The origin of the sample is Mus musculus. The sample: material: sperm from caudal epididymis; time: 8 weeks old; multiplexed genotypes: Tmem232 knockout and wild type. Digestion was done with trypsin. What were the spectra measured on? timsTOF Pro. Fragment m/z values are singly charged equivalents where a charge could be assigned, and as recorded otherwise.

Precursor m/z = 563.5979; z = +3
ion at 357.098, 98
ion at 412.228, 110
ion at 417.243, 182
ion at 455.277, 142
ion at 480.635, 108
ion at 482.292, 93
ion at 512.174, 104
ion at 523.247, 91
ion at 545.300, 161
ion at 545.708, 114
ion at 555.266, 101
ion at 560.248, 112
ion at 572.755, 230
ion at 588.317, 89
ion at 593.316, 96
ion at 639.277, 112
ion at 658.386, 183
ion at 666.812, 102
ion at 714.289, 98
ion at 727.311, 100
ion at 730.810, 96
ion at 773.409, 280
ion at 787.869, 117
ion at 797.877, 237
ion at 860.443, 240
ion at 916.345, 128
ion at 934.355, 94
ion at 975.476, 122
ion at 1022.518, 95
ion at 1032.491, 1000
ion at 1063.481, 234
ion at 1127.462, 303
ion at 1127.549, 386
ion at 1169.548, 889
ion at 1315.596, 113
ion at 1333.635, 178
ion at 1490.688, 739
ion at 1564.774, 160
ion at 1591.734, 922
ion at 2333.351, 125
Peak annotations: {"y3 +LER": 417.243, "y4 +Q": 545.300, "y5 +L": 658.386, "y6 +D": 773.409, "y7 +S": 860.443, "y8 +D": 975.476, "y9 +G": 1032.491, "y10 +H": 1169.548, "y11^2 +Y": 666.812, "y13 +GT": 1490.688, "y14 +T": 1591.734, "b11^2": 572.755, "y11-NH3": 1315.596, "y14-NH3^2": 787.869, "b6-H2O": 639.277}
Candidates:
1) PTGTYHGDSDLQLER	0.99
Chemical formula: C71H109N21O27 | Monoisotopic mass: 1687.7802 Da | Mass error: -4.9 ppm | Backbone bonds with an ion: 11 of 14 | Measured neutral mass: 1687.772 Da | Termini: one end was not made by the enzyme | Order not shown by the fragments: G3-T4, L13-R15